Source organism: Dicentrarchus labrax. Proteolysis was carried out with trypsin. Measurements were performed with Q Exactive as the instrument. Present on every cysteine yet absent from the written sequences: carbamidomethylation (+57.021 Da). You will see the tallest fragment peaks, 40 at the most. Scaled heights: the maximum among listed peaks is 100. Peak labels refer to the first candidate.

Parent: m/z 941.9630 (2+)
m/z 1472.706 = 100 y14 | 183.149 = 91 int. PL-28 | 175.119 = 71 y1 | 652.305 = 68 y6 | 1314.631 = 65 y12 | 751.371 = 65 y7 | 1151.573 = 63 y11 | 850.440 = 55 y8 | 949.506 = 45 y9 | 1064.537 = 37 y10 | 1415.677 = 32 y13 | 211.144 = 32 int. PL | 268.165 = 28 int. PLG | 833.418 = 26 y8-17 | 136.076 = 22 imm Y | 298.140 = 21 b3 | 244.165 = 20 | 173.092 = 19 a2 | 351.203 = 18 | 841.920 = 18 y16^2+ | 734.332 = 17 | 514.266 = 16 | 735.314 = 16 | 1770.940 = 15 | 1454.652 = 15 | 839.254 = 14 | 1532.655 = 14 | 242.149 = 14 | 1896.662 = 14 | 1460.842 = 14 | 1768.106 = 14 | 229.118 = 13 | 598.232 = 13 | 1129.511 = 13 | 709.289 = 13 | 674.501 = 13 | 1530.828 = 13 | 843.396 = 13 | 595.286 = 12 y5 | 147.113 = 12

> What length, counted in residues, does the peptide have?
It has 18 residues.

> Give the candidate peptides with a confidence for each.
AEPLGTYSDVVVGGTFDR
Confidence: firm

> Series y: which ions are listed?
y1, y5, y6, y7, y8, y9, y10, y11, y12, y13, y14 and y16.

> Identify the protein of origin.
Bifunctional coenzyme A synthase (COASY, E6ZHF6), residues 181 to 198.

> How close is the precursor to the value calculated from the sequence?
The m/z should be 941.9627 in theory, so the error is +0.3 ppm.